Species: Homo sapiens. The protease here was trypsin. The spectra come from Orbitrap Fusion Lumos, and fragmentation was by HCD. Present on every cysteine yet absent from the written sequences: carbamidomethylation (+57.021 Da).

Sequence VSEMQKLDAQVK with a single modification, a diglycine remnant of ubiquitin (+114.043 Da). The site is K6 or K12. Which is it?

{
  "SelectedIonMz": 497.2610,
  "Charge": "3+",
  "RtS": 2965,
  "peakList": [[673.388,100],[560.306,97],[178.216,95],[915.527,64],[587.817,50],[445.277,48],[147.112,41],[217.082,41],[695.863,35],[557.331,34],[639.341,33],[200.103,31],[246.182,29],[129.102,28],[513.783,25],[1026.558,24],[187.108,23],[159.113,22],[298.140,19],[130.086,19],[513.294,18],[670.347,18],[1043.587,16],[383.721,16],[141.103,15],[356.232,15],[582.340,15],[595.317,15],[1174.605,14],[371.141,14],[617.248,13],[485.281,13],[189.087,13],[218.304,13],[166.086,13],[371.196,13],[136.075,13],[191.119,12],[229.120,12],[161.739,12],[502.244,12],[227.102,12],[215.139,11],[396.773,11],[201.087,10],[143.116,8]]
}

On the basis of y4+ at 445.277, y5+ at 560.306 and y6+ at 673.388, the site that fits is K6, not K12. The peptide is VSEMQK[+114.0429]LDAQVK, with the modification on K6.

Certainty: 99%
Ions assigned: y1+ = 147.112, y2+ = 246.182, y4+ = 445.277, y5+ = 560.306, y6+ = 673.388, y7+ = 915.527, y8+ = 1043.587, y9++ = 587.817, b2+ = 187.108, y1-H2O+ = 129.102, y1-NH3+ = 130.086, y3-H2O+ = 356.232, y8-NH3+ = 1026.558, y8-H2O++ = 513.294, y8-NH3++ = 513.783, b3-H2O+ = 298.140, a2+ = 159.113, internal SE-CO = 189.087, internal AQ = 200.103, internal SE = 217.082, internal LD = 229.120, internal MQK[+114.0429] = 502.244